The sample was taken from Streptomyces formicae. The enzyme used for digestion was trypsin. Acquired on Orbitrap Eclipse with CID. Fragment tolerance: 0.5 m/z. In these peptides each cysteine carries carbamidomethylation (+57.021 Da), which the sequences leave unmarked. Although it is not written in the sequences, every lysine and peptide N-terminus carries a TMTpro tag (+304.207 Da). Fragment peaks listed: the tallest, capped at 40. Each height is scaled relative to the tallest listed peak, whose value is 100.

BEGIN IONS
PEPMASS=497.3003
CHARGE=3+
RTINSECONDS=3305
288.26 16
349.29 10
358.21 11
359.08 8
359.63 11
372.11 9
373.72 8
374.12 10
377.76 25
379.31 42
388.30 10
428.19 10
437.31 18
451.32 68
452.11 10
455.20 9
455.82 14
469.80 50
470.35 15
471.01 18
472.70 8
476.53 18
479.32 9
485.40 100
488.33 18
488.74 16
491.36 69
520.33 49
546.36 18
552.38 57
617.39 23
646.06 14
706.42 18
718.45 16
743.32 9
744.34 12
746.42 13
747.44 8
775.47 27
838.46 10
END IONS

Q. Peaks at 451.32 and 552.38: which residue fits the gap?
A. The gap comes to 101.06. The residue that fits is threonine (T), residue mass 101.05.

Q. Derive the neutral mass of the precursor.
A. 1488.879 Da [(m/z − 1.00728) × 3].

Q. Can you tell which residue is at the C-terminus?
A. Lysine, written K.

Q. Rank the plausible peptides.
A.
* QIATGYTK 99%

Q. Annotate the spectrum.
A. y3++ at 358.21, b4++ at 359.63, b5-H2O++ at 379.31, b5++ at 388.30, y5++ at 437.31, y1 at 451.32, b6++ at 469.80, y6++ at 472.70, p-H2O+++ at 491.36, b7++ at 520.33, b2 at 546.36, y2 at 552.38, b3 at 617.39, b4 at 718.45, b5 at 775.47

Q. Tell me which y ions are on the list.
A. y1, y2, y3, y5 and y6.

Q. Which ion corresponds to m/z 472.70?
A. It is y6++ at m/z 472.70: the last 6 residues (ATGYTK), charge 2+.